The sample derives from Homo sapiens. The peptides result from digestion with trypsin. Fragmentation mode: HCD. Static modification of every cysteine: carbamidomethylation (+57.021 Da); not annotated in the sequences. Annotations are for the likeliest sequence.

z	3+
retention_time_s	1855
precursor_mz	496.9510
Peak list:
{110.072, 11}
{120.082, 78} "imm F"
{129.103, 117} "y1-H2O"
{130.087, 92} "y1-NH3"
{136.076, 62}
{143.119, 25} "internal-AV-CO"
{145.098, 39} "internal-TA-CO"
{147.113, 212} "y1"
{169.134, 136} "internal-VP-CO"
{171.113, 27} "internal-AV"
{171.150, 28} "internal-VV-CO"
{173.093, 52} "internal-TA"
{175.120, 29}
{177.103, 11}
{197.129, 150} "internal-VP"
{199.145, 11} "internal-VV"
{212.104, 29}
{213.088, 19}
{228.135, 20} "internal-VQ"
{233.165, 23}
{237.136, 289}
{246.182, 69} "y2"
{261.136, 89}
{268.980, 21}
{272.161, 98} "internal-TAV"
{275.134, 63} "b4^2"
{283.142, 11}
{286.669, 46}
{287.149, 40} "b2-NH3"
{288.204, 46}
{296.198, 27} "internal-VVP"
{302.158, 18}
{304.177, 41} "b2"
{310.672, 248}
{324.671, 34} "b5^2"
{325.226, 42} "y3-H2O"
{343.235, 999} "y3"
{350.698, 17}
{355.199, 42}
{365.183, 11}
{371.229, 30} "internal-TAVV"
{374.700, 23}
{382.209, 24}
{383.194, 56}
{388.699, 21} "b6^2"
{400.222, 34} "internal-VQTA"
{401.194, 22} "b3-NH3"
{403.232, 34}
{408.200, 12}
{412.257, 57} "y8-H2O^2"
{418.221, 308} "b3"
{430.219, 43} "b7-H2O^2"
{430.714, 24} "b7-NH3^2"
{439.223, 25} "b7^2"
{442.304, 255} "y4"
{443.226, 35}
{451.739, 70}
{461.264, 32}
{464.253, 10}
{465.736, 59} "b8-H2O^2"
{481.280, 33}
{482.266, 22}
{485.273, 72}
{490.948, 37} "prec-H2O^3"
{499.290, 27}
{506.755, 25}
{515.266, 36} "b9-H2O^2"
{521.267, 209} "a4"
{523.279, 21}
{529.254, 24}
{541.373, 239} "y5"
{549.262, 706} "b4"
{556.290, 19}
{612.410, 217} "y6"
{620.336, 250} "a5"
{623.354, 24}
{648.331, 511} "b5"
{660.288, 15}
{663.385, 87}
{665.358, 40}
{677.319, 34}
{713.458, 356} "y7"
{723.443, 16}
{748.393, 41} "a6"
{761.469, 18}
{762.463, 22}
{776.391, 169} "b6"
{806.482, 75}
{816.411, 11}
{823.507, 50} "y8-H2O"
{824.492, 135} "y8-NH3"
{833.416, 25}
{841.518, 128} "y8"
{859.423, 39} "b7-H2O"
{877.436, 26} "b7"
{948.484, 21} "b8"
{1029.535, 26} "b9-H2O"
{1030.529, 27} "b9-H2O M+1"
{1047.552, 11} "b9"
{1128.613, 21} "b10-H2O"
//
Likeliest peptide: FRNMVQTAVVPVK
Reliability: 0.99
Formula: C67H113N19O17S | Precursor mass error: +2.0 ppm | Bonds covered: 11 of 12 | Source protein: Nuclear inhibitor of protein phosphatase 1 (PPP1R8, Q12972) | Location: 222-234